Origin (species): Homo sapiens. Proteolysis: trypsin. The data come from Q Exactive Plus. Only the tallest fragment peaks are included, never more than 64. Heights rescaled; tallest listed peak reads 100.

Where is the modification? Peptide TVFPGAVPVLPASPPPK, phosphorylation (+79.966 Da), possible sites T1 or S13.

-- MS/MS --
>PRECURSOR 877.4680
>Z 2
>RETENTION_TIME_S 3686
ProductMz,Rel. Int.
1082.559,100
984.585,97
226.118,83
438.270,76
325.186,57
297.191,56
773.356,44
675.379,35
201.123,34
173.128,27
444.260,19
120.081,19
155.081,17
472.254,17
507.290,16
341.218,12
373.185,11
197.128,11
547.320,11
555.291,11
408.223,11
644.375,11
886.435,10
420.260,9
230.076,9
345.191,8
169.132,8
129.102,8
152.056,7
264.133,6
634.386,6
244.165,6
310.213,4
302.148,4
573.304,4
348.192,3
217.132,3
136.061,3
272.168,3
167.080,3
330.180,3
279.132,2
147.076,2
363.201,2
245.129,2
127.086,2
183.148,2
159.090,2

S13 bears the modification, and the peptide is TVFPGAVPVLPAS[+79.9663]PPPK. b2 at 201.123, y7 at 773.356 and y10 at 1082.559: consistent with S13, not with T1.

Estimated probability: 99%
Interpreted peaks:
m/z 1082.559: y10
m/z 984.585: y10-H3PO4
m/z 226.118: int PGA
m/z 438.270: y4
m/z 325.186: int PGAV
m/z 773.356: y7
m/z 675.379: y7-H3PO4
m/z 201.123: b2
m/z 173.128: a2
m/z 120.081: immonium F
m/z 155.081: int PG
m/z 507.290: y5-H3PO4
m/z 341.218: y3
m/z 373.185: int FPGA
m/z 197.128: int VP
m/z 555.291: b6-H2O
m/z 886.435: y8
m/z 420.260: y4-H2O
m/z 169.132: int VP-CO
m/z 129.102: y1-H2O
m/z 244.165: y2
m/z 310.213: int PVL
m/z 302.148: int FPG
m/z 573.304: b6
m/z 348.192: b3
m/z 217.132: int FP-CO
m/z 330.180: b3-H2O
m/z 245.129: int FP
m/z 127.086: int PG-CO